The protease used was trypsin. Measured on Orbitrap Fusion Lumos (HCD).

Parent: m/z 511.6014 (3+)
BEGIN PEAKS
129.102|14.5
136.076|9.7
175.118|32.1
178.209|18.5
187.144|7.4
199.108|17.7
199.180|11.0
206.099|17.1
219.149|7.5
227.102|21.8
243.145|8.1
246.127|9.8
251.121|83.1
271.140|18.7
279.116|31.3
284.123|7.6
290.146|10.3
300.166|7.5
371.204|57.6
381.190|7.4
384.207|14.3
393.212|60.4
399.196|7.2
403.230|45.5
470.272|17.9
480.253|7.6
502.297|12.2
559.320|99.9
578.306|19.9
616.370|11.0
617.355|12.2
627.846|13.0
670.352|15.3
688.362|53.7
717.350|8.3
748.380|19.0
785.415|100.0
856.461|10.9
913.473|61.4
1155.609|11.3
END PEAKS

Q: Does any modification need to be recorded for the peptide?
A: Yes, namely a diglycine remnant of ubiquitin on K4.

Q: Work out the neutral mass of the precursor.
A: It comes to 1531.782 Da, via (m/z − 1.00728) × 3.

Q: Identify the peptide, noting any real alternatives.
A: MFVK[GG]GAPEGVIDR
Posterior probability: 0.99

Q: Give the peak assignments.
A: 175.118 (y1) | 199.108 (internal-PE-CO) | 227.102 (internal-PE) | 251.121 (a2) | 279.116 (b2) | 284.123 (internal-PEG) | 290.146 (y2) | 300.166 (internal-K[GG]G) | 371.204 (internal-K[GG]GA) | 384.207 (y7-H2O²⁺) | 393.212 (y7²⁺) | 403.230 (y3) | 470.272 (internal-VK[GG]GA) | 502.297 (y4) | 559.320 (y5) | 578.306 (y10²⁺) | 627.846 (y11²⁺) | 670.352 (y6-H2O) | 688.362 (y6) | 748.380 (b6) | 785.415 (y7) | 913.473 (y9) | 1155.609 (y10)

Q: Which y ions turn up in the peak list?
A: y1, y2, y3, y4, y5, y6, y7, y9, y10 and y11.